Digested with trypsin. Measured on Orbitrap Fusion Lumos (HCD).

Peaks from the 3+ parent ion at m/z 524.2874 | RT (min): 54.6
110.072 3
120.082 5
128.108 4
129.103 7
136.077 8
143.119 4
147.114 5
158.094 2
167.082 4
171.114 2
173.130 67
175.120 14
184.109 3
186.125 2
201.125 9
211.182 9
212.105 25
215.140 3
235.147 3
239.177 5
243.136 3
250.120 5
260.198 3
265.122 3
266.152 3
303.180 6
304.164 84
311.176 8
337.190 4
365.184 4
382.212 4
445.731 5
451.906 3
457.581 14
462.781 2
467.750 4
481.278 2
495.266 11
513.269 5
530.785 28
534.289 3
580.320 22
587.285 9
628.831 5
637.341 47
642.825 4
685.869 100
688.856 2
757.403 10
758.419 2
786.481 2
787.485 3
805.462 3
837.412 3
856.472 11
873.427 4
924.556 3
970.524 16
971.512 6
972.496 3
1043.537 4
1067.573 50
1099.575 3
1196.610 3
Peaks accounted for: imm. F (120.082), internal VA-CO (143.119), y1-NH3 (158.094), internal VA (171.114), a2 (173.130), y1 (175.120), internal PN-CO (184.109), b2 (201.125), internal PN (212.105), y2 (304.164), internal PNV (311.176), internal PNVA (382.212), y7 2+ (445.731), y12 3+ (457.581), internal PNVAV (481.278), y8 2+ (495.266), y9 2+ (530.785), y10 2+ (580.320), y5 (587.285), y11-NH3 2+ (628.831), y11 2+ (637.341), y12 2+ (685.869), y7-NH3 (873.427), y8-H2O (971.512), y8-NH3 (972.496), y9-NH3 (1043.537)
Call: SIPNVAVFRPADQ[Deamidated]R (almost certain, 98%)
Chemical formula: C69H111N21O21 | Precursor error: +8.9 ppm | Intensity explained: 69% | Bonds covered: 9 of 13 | Precursor neutral mass: 1569.840 Da | Order taken from the database: S1-I2, F8-R9, P10-D12